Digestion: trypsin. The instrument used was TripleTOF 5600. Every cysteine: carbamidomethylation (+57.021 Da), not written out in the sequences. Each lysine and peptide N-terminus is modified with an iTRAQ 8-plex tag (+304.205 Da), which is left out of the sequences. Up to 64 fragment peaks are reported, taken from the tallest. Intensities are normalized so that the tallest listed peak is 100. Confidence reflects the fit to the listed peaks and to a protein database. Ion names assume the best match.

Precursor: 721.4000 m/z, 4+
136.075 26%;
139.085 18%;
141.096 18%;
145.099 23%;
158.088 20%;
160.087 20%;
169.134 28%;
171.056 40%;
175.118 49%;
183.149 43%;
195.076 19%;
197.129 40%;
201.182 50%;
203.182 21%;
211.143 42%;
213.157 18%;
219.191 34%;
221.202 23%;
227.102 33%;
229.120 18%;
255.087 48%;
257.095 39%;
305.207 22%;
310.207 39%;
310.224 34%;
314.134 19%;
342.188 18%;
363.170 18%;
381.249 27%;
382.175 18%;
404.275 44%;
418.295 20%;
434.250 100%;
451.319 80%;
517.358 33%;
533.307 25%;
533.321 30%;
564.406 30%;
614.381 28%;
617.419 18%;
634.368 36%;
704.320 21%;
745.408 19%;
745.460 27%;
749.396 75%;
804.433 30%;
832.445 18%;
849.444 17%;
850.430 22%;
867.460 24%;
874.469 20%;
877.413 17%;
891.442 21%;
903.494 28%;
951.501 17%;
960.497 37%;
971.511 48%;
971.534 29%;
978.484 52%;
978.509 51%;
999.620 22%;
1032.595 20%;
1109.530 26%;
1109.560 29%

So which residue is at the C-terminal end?
Lysine [K].

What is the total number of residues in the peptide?
20 residues long.

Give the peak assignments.
y1	451.319
y2	614.381
y3	745.408
y4	874.469
y5	971.511
b1	434.250
b2	533.321
b3	634.368
b4	749.396
b5	850.430
b6	978.509
b7	1109.530
b5-H2O	832.445
b6-H2O	960.497
int PLVA	381.249
imm Y	136.075

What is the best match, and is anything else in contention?
EVTDTQMPLVAPVILPEMYK 0.99

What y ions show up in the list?
y1, y2, y3, y4 and y5.

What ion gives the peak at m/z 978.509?
The m/z 978.509 peak is b6, meaning the first 6 residues (EVTDTQ), charge 1+.